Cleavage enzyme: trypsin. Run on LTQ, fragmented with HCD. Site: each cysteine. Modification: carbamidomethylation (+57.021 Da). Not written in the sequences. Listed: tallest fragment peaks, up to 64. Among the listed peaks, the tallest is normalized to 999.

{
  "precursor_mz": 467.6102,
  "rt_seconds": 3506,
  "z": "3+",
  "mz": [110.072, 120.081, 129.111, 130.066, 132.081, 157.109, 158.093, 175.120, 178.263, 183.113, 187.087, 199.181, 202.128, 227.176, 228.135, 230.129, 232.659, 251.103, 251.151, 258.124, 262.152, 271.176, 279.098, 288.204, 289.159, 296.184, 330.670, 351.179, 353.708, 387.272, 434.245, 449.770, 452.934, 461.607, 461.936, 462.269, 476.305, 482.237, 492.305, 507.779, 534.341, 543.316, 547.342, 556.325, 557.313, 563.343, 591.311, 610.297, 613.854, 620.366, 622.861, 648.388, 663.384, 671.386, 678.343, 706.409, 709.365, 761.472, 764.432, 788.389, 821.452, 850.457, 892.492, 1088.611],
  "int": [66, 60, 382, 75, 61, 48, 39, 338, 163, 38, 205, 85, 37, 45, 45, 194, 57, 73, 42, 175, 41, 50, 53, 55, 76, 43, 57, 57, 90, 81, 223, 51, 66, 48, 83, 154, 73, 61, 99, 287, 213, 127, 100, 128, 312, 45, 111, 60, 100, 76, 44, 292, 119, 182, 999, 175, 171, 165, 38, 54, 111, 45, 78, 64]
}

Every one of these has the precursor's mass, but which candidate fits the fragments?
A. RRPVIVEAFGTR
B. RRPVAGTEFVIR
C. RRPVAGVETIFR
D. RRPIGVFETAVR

B, peptide RRPVAGTEFVIR. Matched b and y fragment ions: 6 for A, 15 for B, 8 for C and 6 for D.

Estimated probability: 99%
Fragment ions:
ion	m/z
immonium F	120.081
b(2)²⁺	157.109
y(1)-NH3	158.093
y(1)	175.120
int VAG	228.135
y(2)-NH3	271.176
y(2)	288.204
b(2)-NH3	296.184
y(3)	387.272
b(8)²⁺	434.245
precursor-H2O³⁺	461.607
precursor-NH3³⁺	461.936
b(4)-NH3	492.305
b(9)²⁺	507.779
y(4)	534.341
b(10)²⁺	557.313
b(5)-NH3	563.343
b(11)²⁺	613.854
b(6)-NH3	620.366
y(11)²⁺	622.861
y(5)	663.384
y(6)	764.432
y(7)	821.452
b(8)-NH3	850.457
y(8)	892.492
y(10)	1088.611